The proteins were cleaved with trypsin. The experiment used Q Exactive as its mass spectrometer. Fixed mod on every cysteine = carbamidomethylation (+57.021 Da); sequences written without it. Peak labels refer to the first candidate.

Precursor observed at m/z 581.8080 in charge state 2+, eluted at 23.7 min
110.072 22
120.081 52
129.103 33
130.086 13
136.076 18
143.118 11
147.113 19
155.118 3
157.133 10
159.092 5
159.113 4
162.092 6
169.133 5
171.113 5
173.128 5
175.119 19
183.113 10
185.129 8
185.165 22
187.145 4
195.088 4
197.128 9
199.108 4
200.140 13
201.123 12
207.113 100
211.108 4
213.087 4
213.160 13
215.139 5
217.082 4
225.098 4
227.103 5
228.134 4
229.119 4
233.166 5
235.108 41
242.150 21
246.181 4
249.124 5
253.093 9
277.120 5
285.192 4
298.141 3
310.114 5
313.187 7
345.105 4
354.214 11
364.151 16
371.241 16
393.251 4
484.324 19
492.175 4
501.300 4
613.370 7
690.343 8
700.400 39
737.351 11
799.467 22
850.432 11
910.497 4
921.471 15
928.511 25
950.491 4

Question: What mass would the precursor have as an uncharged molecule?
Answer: By the relation M = (m/z − 1.00728) × 2, M is 1161.601 Da.

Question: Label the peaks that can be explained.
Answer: 175.119 y(1)+ +R, 371.241 y(3)+ +PV, 484.324 y(4)+ +L, 613.370 y(5)+ +E, 700.400 y(6)+ +S, 799.467 y(7)+ +V, 928.511 y(8)+ +E, 235.108 b(2)+ +SF, 364.151 b(3)+ +E, 354.214 y(3)-NH3+, 910.497 y(8)-H2O+, 207.113 a(2)+, 169.133 int. PV-CO, 197.128 int. PV, 201.123 int. EV-CO, 211.108 int. EV-H2O, 217.082 int. SE, 229.119 int. EV, 249.124 int. FE-CO, 277.120 int. FE, 120.081 Imm-F

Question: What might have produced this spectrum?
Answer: SFEVSELPVR
P(correct): 99%
Also possible: none close

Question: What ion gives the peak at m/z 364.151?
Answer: Identity of m/z 364.151: b(3)+ - the first 3 residues (SFE), charge 1+.

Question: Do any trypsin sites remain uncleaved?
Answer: No missed sites.